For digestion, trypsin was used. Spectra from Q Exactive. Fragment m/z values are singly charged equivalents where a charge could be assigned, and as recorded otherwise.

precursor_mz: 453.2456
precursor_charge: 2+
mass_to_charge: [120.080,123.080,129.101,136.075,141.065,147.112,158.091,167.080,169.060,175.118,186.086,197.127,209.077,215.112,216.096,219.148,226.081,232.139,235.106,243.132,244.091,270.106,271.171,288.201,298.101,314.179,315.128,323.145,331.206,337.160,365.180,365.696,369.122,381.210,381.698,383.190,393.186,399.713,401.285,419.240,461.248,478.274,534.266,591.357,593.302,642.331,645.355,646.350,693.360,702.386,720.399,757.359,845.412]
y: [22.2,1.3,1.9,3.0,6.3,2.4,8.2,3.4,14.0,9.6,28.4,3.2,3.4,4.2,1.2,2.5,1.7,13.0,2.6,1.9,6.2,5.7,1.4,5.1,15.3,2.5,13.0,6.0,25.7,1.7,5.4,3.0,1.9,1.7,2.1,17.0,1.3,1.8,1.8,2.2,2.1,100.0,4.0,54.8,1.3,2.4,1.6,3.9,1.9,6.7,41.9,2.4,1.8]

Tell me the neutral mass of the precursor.
904.477 Da, the result of (m/z minus 1.00728) times 2.

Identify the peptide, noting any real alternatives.
ANELFVGR
Assignment confidence: 0.99

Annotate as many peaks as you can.
478.274 is y4, 591.357 is y5, 720.399 is y6, 186.086 is b2, 331.206 is y3, 120.080 is imm F, 298.101 is b3-NH3, 169.060 is b2-NH3, 315.128 is b3, 232.139 is y2, 175.118 is y1, 158.091 is a2, 702.386 is y6-H2O, 244.091 is internal NE, 215.112 is y2-NH3, 314.179 is y3-NH3, 461.248 is y4-NH3, 243.132 is internal EL, 226.081 is internal NE-H2O, 216.096 is internal NE-CO

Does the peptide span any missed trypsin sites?
No missed cleavages.

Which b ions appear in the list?
b2 and b3.

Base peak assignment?
The ion at m/z 478.274 is y4, corresponding to the last 4 residues (FVGR), charge 1+.